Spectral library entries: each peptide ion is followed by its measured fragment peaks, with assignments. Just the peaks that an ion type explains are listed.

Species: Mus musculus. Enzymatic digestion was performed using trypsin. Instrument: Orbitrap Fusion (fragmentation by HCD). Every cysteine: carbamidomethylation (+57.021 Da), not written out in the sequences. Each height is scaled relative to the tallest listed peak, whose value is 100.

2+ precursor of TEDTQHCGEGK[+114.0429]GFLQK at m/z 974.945
<pre>
(110.07;18) H immonium
(129.10;43) y1-H2O
(231.09;36) b2
(258.15;100) y2-NH3
(275.17;64) y2
(388.26;54) y3
(743.34;43) y12-NH3^2
(872.32;43) b7
(1020.56;41) y8
(1058.39;47) b9
(1237.60;71) y10
(1238.61;79) y10 isotope
(1374.66;65) y11
</pre>
Probability: 99%

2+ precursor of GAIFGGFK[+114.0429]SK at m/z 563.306
<pre>
(120.08;23) F immonium
(129.10;7) y1-H2O
(147.11;5) y1
(205.10;4) FG internal
(233.16;9) IF-CO internal
(234.15;4) y2
(242.15;29) b3
(261.16;4) IF internal
(262.12;6) FGG internal
(318.18;4) IFG internal
(442.73;5) y7^2
(447.24;4) GFK[+114.0429] internal
(476.28;13) y3
(504.26;7) GGFK[+114.0429] internal
(623.35;12) y4
(680.37;24) y5
(719.38;4) y6-H2O
(737.39;100) y6
(866.45;5) y7-H2O
(884.46;96) y7
(997.54;4) y8
</pre>
Probability: 99%

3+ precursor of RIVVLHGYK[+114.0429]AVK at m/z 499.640
<pre>
(110.07;61) H immonium
(129.10;23) y1-H2O
(130.09;16) y1-NH3
(147.11;21) y1
(246.18;6) y2
(317.22;6) y3
(359.74;17) b6^2
(369.26;10) b3
(388.25;15) b7^2
(413.25;6) K[+114.0429]AV internal
(440.33;12) a4
(458.75;19) y7^2
(463.23;6) GYK[+114.0429] internal
(468.33;38) b4
(469.78;5) b8^2
(534.26;10) GYK[+114.0429]A internal
(553.42;36) a5
(559.36;7) y4
(581.41;100) b5
(590.85;13) b9^2
(626.37;22) b10^2
(675.90;7) b11^2
(718.47;12) b6
(722.42;14) y5
(779.44;56) y6
(916.50;13) y7
(938.56;8) b8
</pre>
Probability: 99%